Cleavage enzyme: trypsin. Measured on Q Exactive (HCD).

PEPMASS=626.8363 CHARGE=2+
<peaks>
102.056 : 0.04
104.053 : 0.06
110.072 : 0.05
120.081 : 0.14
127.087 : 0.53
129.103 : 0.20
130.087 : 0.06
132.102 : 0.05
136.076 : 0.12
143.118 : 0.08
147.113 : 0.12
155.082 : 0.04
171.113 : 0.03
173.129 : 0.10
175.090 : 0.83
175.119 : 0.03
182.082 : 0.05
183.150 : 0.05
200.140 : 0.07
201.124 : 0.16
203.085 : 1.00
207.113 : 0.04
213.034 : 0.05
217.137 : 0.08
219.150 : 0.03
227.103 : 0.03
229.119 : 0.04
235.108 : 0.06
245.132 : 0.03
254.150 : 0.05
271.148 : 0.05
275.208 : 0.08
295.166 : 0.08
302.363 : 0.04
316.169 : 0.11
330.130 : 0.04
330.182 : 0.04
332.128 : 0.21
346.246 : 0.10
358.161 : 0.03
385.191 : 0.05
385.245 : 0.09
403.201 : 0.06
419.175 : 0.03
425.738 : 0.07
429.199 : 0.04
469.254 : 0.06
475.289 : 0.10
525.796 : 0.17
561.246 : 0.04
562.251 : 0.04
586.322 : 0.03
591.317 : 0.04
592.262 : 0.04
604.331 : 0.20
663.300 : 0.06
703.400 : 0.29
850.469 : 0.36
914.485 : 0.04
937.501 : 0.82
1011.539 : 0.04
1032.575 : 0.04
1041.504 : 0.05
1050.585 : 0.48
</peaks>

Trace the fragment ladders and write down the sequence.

For precursor m/z 626.8363 and charge 2+: neutral mass 1251.658 Da.

Starting from water plus a proton (19.018), the y series reads from the C-terminus:
y1 147.113: +128.095 = K
y2 275.208: +128.095 = K
y3 346.246: +71.038 = A
y4 475.289: +129.043 = E
y5 604.331: +129.042 = possibly E
y6 703.400: +99.069 = V
y7 850.469: +147.069 = F
y8 937.501: +87.032 = S
y9 1050.585: +113.084 = L/I
How far from the last y ion to MH+? 202.08 = a gap (could be A + M, or T + T, in either order)

We read the b series from the N-terminus, starting from a proton (1.007):
b2 203.085: +202.078 = a gap (could be A + M, or D + S, or T + T, in either order)
b3 316.169: +113.084 = L/I
b4 403.201: +87.032 = S

From these steps alone: [gap 202.078]LSFV[gap 129.042]EAKK. L is written for L/I.

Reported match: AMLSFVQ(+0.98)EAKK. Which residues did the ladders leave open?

- AM: calculated 202.078, observed 202.078
- Q(+0.98): calculated 129.043, observed 129.042
The whole peptide comes to 1251.653 Da, against 1251.658 measured.

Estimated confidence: firm
Assigned peaks: 147.113 y1, 275.208 y2, 346.246 y3, 475.289 y4, 604.331 y5, 703.400 y6, 850.469 y7, 425.738 y7++, 937.501 y8, 469.254 y8++, 1050.585 y9, 525.796 y9++, 591.317 y10++, 203.085 b2, 316.169 b3, 403.201 b4, 129.103 y1-H2O, 130.087 y1-NH3, 586.322 y5-H2O, 1032.575 y9-H2O, 385.191 b4-H2O, 175.090 a2, 173.129 internal LS-CO, 200.140 internal AK, 201.124 internal LS, 207.113 internal SF-CO, 217.137 internal ML-CO, 229.119 internal VQ(+0.98), 235.108 internal SF, 245.132 internal ML, 330.130 internal Q(+0.98)EA, 358.161 internal VQ(+0.98)E, 429.199 internal VQ(+0.98)EA, 102.056 imm(E), 104.053 imm(M), 120.081 imm(F)